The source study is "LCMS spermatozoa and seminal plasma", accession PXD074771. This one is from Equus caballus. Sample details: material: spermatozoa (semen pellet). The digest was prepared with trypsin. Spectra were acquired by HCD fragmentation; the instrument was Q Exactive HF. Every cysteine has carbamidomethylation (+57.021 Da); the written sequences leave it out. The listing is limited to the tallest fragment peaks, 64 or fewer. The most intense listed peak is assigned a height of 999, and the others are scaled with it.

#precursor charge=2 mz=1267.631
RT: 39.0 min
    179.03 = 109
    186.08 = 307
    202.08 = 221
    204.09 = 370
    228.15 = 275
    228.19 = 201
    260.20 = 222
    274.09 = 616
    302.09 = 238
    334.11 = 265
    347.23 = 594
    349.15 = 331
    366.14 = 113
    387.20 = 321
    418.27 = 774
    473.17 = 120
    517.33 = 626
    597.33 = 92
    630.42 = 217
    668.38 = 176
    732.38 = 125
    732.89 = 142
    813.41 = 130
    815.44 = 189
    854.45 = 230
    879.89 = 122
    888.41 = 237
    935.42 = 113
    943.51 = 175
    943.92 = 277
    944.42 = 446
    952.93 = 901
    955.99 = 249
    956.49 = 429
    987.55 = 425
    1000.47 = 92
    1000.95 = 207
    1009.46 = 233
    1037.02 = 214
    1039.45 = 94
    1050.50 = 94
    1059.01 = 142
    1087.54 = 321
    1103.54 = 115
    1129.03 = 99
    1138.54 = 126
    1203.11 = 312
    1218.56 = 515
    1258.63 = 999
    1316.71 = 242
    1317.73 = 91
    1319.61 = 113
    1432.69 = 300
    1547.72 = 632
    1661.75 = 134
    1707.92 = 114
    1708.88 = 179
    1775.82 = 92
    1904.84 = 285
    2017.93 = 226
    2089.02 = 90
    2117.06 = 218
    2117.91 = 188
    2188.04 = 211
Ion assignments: [(260.20, "y2 +IK"), (347.23, "y3 +S"), (418.27, "y4 +A"), (517.33, "y5 +V"), (630.42, "y6 +I"), (987.55, "y9 +NNE"), (1316.71, "y12 +TLD"), (1203.11, "y21^2+"), (387.20, "b3 +ETR"), (597.33, "b5 +PL"), (668.38, "b6 +A"), (815.44, "b7 +F"), (943.51, "b8 +Q"), (1103.54, "b9 +C"), (1218.56, "b10 +D"), (1319.61, "b11 +T"), (1432.69, "b12 +L"), (1547.72, "b13 +D"), (1661.75, "b14 +N"), (1775.82, "b15 +N"), (888.41, "b15^2+"), (1904.84, "b16 +E"), (952.93, "b16^2+"), (2017.93, "b17 +I"), (1009.46, "b17^2+"), (1059.01, "b18^2+ +V"), (2188.04, "b19 +A"), (879.89, "b15-17^2+"), (943.92, "b16-18^2+"), (944.42, "b16-17^2+"), (1000.47, "b17-18^2+"), (1000.95, "b17-17^2+"), (1050.50, "b18-17^2+"), (1129.03, "b20-18^2+"), (1258.63, "prec-18^2+"), (473.17, "DNNE internal")]
Sequence: ETRPLAFQCDTLDNNEIVASIK [high]
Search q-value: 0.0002; Protein match: Sperm acrosome associated 1 (SPACA1, A0A9L0SUM9); Protein positions: 181-202; Precursor neutral mass: 2533.247 Da; Residues whose order the peaks leave open: T2-R3, P4-L5, I21-K22